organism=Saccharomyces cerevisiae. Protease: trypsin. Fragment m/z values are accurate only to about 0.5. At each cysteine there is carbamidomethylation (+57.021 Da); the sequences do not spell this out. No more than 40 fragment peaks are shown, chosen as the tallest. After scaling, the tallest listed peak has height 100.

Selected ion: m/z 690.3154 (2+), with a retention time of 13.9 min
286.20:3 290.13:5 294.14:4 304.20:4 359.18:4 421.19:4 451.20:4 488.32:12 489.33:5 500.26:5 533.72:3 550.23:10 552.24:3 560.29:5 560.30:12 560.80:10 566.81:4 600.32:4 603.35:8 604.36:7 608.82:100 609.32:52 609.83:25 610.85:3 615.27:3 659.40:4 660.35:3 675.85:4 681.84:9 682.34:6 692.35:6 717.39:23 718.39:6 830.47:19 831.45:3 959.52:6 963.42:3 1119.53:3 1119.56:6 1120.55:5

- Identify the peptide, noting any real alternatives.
  YPCEINDALER (secure)

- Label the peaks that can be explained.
  y2-H2O = 286.20, y2 = 304.20, y6++ = 359.18, b3 = 421.19, y4 = 488.32, b4 = 550.23, y9++ = 560.30, y5 = 603.35, y10++ = 608.82, y6 = 717.39, y6 M+1 = 718.39, y7 = 830.47, y7 M+1 = 831.45, y8 = 959.52, b8 = 963.42, y9 = 1119.56, y9 M+1 = 1120.55

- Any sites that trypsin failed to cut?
  No missed sites.

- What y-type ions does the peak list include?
  y2, y4, y5, y6, y7, y8, y9 and y10.

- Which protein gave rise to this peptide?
  Putative cation exchanger YDL206W (YDL206W, Q12424), residues 204 to 214.